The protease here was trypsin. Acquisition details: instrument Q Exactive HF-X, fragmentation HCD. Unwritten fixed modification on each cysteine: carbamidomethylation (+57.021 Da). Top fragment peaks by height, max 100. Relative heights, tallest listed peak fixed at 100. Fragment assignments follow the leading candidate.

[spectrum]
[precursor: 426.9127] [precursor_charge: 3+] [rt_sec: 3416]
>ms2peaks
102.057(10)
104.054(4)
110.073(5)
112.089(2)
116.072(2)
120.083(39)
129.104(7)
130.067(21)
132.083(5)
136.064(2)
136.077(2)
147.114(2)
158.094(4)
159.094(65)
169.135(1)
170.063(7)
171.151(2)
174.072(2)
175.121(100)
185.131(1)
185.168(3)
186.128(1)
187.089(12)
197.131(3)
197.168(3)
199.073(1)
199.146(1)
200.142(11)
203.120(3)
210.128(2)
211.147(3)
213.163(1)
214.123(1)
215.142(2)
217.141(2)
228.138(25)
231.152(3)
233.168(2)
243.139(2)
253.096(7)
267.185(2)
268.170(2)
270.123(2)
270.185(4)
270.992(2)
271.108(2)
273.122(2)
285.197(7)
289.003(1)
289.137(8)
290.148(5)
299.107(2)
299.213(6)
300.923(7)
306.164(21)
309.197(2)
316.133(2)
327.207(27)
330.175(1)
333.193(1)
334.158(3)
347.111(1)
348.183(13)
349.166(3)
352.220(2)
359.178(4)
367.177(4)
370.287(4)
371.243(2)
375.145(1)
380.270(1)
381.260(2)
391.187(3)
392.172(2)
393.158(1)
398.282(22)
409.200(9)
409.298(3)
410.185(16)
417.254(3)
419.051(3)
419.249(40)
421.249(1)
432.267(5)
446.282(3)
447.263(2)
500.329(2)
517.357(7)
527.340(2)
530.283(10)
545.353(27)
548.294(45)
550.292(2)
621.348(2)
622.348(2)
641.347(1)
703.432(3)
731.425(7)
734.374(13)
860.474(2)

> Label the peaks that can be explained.
y1 +R: 175.121
y2 +M: 306.164
y3 +I: 419.249
y3++: 210.128
y4 +E: 548.294
y5 +W: 734.374
b2 +KG: 186.128
b3 +V: 285.197
b4 +L: 398.282
b5 +F: 545.353
b7 +WE: 860.474
y1-NH3: 158.094
y2-NH3: 289.137
y4-H2O: 530.283
y5-NH3++: 359.178
b3-H2O: 267.185
b3-NH3: 268.170
b4-H2O: 380.270
b5-H2O: 527.340
a4: 370.287
a5: 517.357
internal VL-CO: 185.168
internal VL: 213.163
internal EI-CO: 215.142
internal EI: 243.139
internal GVL: 270.185
internal WE: 316.133
internal FW: 334.158
internal GVLF: 417.254
immonium E: 102.057
immonium M: 104.054
immonium R-NH3: 112.089
immonium F: 120.083
immonium W: 159.094

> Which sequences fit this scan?
KGVLFWEIMR (99%)

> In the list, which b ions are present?
b2, b3, b4, b5 and b7.

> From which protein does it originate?
Cytosine-specific methyltransferase (sau3AIM, A0A2X0R2F6, Brochothrix thermosphacta), residues 106 to 115 (shared; other genes: 1).